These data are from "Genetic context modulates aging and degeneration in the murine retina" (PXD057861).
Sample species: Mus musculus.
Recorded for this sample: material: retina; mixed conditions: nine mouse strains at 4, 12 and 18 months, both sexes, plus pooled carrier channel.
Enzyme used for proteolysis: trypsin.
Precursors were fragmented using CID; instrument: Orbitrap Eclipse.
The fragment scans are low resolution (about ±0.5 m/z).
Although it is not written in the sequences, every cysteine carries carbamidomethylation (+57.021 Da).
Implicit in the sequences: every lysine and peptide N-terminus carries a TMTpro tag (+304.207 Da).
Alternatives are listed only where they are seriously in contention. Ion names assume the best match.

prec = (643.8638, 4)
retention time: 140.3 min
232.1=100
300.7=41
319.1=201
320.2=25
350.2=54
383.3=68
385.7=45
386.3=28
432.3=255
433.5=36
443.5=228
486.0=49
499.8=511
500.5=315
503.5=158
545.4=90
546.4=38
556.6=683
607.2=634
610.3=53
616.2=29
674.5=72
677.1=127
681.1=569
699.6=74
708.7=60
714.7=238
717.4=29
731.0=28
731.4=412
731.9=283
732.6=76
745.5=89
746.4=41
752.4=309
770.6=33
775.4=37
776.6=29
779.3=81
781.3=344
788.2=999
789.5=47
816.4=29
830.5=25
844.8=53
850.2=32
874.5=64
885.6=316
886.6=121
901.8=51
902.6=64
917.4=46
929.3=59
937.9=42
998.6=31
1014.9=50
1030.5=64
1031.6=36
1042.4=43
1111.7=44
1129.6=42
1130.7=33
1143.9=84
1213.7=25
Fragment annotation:
232.1 y2
319.1 y3
432.3 y4
545.4 y5
674.5 y6
745.5 y7
874.5 y8
681.1 y12++
731.4 y13++
788.2 y14++
503.5 b2
699.6 b4
770.6 b5
885.6 b6
443.5 b6++
998.6 b7
499.8 b7++
1111.7 b8
556.6 b8++
607.2 b9++
850.2 b13++
779.3 y14-H2O++ or y14-NH3++
433.5 y4 M+1
546.4 y5 M+1
746.4 y7 M+1
886.6 b6 M+1
Sequences that fit:
  VVPVADIITPNQFEAELLSGR [firm]
Monoisotopic mass: 2571.4233 Da; Mass error: +1.1 ppm; Matched intensity: 66%; Bond coverage: 14 of 20; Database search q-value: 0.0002; Protein match: Pyridoxal kinase (Pdxk, Q8K183); Position in protein: 140-160; Species: Mus musculus